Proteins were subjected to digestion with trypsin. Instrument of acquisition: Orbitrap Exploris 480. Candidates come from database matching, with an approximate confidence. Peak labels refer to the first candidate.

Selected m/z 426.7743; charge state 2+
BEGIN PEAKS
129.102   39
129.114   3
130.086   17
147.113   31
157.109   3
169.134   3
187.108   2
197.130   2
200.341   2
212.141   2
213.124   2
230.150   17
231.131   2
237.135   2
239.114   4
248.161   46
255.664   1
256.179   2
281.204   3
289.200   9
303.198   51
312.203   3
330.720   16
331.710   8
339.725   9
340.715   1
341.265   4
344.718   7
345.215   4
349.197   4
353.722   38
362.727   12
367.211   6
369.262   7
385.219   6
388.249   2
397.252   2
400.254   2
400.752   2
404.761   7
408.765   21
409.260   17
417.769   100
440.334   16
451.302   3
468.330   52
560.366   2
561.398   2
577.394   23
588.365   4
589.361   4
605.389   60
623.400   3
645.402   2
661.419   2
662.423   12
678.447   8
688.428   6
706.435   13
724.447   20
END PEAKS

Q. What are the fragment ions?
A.
129.102: y(1)-H2O
129.114: a(1)
130.086: y(1)-NH3
147.113: y(1)
230.150: y(2)-H2O
231.131: y(2)-NH3
237.135: int(VH)
239.114: int(HT)
248.161: y(2)
256.179: b(2)
303.198: b(5)++
341.265: a(3)
344.718: b(6)-H2O++
353.722: b(6)++
367.211: y(3)-H2O
369.262: b(3)
385.219: y(3)
417.769: precursor-H2O++
440.334: a(4)
451.302: b(4)-NH3
468.330: b(4)
577.394: a(5)
588.365: b(5)-NH3
605.389: b(5)
678.447: a(6)
688.428: b(6)-H2O
706.435: b(6)

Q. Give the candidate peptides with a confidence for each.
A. RVIVHTK
P(correct): 99%
Alternative assignments: none close

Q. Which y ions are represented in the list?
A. y1, y2 and y3.

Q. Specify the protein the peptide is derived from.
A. Fibrinogen C-terminal domain-containing protein (fga, A0A8C4DM08), residues 345 to 351.

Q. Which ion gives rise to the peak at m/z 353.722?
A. Assignment for m/z 353.722: b(6)++, i.e. the first 6 residues (RVIVHT), charge 2+.